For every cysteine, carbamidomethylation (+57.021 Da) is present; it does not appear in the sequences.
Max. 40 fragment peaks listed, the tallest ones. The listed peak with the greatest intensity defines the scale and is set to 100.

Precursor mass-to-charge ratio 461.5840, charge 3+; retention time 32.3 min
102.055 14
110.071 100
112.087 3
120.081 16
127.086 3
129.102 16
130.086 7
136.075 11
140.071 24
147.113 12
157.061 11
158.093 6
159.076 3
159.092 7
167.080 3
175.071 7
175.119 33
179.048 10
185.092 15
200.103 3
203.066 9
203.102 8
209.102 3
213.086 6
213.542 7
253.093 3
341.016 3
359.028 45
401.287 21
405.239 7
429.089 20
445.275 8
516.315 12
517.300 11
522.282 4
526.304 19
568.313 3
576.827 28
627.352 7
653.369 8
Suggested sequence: ETTELRHDLLR (99%)
Modifications: none; Calculated mass: 1381.7314 Da; Mass error: -0.9 ppm; Matched intensity: 55%; Source protein: Fibrinogen C-terminal domain-containing protein (DPMN_003183, A0A9D4MND7); Taxon: Dreissena polymorpha; Observed mass: 1381.730 Da
Identified fragments:
102.055 14 a(1)
110.071 100 immonium H
112.087 3 immonium R-NH3
120.081 16 none
127.086 3 none
129.102 16 none
130.086 7 none
136.075 11 none
140.071 24 none
147.113 12 none
157.061 11 none
158.093 6 y(1)-NH3
159.076 3 none
159.092 7 none
167.080 3 none
175.071 7 none
175.119 33 y(1)
179.048 10 none
185.092 15 none
200.103 3 none
203.066 9 none
203.102 8 a(2)
209.102 3 none
213.086 6 b(2)-H2O
213.542 7 none
253.093 3 int HD
341.016 3 none
359.028 45 none
401.287 21 y(3)
405.239 7 y(6)^2+
429.089 20 none
445.275 8 none
516.315 12 y(4)
517.300 11 y(8)-H2O^2+
522.282 4 int LRHD
526.304 19 y(8)^2+
568.313 3 y(9)-NH3^2+
576.827 28 y(9)^2+
627.352 7 y(10)^2+
653.369 8 y(5)

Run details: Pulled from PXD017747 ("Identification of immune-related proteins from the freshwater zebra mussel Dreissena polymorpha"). Source organism: Dreissena polymorpha. Enzyme: trypsin. The data come from Q Exactive HF.